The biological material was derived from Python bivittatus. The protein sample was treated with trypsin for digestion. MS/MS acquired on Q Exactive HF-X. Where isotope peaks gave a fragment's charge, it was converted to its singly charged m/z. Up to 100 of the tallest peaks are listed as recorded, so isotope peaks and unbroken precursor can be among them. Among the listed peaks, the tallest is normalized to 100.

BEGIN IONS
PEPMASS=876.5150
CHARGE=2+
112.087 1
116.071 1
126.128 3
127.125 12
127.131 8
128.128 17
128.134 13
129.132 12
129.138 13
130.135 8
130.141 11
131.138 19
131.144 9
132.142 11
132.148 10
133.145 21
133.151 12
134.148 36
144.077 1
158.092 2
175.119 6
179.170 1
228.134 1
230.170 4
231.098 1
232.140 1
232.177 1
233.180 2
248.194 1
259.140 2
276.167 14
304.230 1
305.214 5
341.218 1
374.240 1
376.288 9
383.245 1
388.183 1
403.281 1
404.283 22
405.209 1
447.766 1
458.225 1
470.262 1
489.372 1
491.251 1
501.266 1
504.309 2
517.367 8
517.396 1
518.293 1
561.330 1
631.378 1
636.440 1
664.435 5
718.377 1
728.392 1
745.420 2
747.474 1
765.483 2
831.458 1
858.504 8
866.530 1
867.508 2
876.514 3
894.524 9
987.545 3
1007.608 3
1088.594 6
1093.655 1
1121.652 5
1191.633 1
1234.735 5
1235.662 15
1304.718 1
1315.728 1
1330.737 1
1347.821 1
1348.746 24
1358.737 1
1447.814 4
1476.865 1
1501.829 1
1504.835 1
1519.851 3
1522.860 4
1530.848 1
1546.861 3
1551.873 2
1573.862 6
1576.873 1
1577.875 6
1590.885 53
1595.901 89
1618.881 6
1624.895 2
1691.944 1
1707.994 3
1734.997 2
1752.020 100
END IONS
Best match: [TMTpro]-VIFTELNLLETR
How sure: confident, 99%
Formula: C74[13C]7H135N17[15N]2O23
Calculated monoisotopic mass: 1751.0154 Da
Error: +0.0 ppm
Intensity explained: 70%
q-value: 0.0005
From protein: Alpha-2-HS-glycoprotein (AHSG, A0A9F2WAQ5)
Measured neutral mass: 1751.015 Da
Ions assigned:
  112.087 imm. R-NH3
  126.128 reporter ion
  127.125 reporter ion
  127.131 reporter ion
  128.128 reporter ion
  128.134 reporter ion
  129.132 reporter ion
  129.138 reporter ion
  130.135 reporter ion
  130.141 reporter ion
  131.138 reporter ion
  131.144 reporter ion
  132.142 reporter ion
  132.148 reporter ion
  133.145 reporter ion
  133.151 reporter ion
  134.148 reporter ion
  158.092 y1-NH3
  175.119 y1
  259.140 y2-NH3
  276.167 y2
  305.214 cleaved tag
  341.218 int(LNL)
  376.288 a1
  388.183 y3-NH3
  404.283 b1
  405.209 y3
  458.225 int(TELN)
  470.262 int(ELNL)
  489.372 a2
  491.251 int(IFTE)
  501.266 y4-NH3
  517.367 b2
  518.293 y4
  631.378 y5
  636.440 a3
  664.435 b3
  728.392 y6-NH3
  745.420 y6
  747.474 b4-H2O
  765.483 b4
  858.504 y7
  866.530 a5
  867.508 precursor-H2O 2+
  876.514 precursor 2+
  894.524 b5
  987.545 y8
  1007.608 b6
  1088.594 y9
  1093.655 a7
  1121.652 b7
  1234.735 b8
  1235.662 y10
  1330.737 y11-H2O
  1347.821 b9
  1348.746 y11
  1476.865 b10
  1752.020 precursor